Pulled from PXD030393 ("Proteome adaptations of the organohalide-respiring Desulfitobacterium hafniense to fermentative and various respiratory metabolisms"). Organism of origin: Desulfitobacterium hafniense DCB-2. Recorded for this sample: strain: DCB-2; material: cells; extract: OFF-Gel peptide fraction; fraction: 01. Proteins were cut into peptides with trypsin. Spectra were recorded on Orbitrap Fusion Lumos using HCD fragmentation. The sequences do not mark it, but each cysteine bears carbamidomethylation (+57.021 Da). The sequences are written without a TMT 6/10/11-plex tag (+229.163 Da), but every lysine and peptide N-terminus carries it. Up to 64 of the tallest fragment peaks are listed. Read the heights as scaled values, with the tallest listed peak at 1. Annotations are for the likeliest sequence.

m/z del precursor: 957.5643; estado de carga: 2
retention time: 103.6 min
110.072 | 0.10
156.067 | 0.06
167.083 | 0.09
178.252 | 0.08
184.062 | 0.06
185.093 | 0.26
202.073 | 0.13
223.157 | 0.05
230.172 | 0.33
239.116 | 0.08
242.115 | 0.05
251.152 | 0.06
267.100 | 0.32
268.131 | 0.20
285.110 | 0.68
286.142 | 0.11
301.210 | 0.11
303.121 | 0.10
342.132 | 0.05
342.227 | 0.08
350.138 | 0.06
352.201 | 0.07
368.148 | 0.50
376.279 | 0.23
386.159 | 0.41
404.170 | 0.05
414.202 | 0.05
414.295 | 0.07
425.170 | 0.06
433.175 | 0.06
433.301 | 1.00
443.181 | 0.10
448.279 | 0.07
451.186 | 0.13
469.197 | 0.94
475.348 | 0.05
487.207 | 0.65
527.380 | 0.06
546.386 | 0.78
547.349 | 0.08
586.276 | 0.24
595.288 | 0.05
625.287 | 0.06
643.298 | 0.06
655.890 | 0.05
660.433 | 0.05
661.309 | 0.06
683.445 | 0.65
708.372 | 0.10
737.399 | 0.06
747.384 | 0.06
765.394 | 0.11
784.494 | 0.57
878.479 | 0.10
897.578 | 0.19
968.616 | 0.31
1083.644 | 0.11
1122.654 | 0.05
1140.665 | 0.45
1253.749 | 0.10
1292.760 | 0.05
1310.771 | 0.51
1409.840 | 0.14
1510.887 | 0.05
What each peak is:
376.279	y1 +K
475.348	y2 +V
301.210	b1 +A
448.279	b2 +F
547.349	b3 +V
660.433	b4 +L
110.072	imm H
230.172	whole tag
Ranked matches:
* AFVLHLGELDDVK (confidence 90%)
Mass error: +5.9 ppm; Matched intensity: 8%; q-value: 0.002; Protein: CO-methylating acetyl-CoA synthase (Dhaf_2797, B8FXA2); Organism: Desulfitobacterium hafniense; Precursor neutral mass: 1913.114 Da